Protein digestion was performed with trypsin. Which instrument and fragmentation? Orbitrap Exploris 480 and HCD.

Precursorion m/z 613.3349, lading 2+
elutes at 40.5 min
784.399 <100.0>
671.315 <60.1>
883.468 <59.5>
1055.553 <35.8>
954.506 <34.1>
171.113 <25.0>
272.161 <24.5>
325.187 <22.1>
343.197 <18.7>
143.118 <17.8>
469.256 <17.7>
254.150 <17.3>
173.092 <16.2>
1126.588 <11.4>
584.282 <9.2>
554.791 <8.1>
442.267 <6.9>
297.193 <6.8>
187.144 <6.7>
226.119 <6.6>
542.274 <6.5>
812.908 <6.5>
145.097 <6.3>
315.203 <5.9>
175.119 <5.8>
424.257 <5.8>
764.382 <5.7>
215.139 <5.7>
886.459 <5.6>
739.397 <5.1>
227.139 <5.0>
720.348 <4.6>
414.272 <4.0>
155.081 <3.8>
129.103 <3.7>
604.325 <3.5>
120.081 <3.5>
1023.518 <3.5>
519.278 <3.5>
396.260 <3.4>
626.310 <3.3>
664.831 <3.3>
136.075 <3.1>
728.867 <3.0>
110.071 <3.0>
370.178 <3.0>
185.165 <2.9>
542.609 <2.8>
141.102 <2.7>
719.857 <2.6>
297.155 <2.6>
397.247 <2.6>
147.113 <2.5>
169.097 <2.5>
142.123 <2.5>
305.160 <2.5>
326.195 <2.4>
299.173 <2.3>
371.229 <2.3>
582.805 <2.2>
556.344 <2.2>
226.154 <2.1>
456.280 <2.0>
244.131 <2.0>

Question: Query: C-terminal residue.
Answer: Arginine, R.

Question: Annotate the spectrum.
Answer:
ion	m/z
y1 +R	175.12
y3 +FF	469.26
y4 +D	584.28
y5 +S	671.32
y6 +I	784.40
y7 +V	883.47
y8 +A	954.51
y9 +T	1055.55
y10 +A	1126.59
b2 +VA	171.11
b3 +T	272.16
b4 +A	343.20
b5 +V	442.27
y2-17	305.16
y9-18^2	519.28
y10-18^2	554.79
b3-18	254.15
b4-18	325.19
b5-18	424.26
b8-18	739.40
b9-18	886.46
a2	143.12
a4	315.20
a5	414.27
prec-18^2	604.33
int(AT-28)	145.10
int(AT-18)	155.08
int(AT)	173.09
int(ATA-18)	226.12
int(ATA)	244.13
int(AVIS)	371.23
F immonium	120.08

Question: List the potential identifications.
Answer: VATAVISDFFR (secure, 99%)

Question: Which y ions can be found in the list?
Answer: y1, y3, y4, y5, y6, y7, y8, y9 and y10.

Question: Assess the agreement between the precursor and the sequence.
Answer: Calculated m/z 613.3324 implies an error of +4.1 ppm.

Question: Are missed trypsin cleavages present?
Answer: No.